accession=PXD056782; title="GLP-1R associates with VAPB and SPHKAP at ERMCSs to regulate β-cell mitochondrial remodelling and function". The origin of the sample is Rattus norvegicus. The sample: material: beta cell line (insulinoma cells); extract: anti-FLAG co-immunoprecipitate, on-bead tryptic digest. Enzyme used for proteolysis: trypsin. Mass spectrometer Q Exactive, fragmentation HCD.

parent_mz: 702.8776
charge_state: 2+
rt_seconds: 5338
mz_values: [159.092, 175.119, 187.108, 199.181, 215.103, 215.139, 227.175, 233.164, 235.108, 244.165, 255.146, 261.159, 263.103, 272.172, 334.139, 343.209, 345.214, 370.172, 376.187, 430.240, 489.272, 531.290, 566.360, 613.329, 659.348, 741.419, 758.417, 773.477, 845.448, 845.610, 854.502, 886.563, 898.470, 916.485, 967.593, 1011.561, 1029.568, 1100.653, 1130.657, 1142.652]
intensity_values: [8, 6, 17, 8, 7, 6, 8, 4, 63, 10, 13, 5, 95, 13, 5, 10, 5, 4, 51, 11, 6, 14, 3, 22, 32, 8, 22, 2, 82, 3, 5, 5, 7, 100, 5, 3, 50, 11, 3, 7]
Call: DFLLASVQTSAPR
Est. probability: 99%
Lower-ranked matches: none
Modifications: none
Monoisotopic mass: 1403.7409 Da
Precursor error: -0.2 ppm
Share of listed intensity explained: 85%
Bonds covered: 11 of 12
From protein: Synaptopodin-2 (Synpo2, D4A702)
Neutral mass: 1403.741 Da
What each peak is:
175.119 → y1
187.108 → int(SV)
199.181 → int(LL-CO)
227.175 → int(LL)
233.164 → int(FL-CO)
235.108 → a2
255.146 → y2-NH3
261.159 → int(FL)
263.103 → b2
272.172 → y2
343.209 → y3
376.187 → b3
430.240 → y4
489.272 → b4
531.290 → y5
659.348 → y6
758.417 → y7
845.448 → y8
898.470 → y9-H2O
916.485 → y9
1011.561 → y10-H2O
1029.568 → y10
1142.652 → y11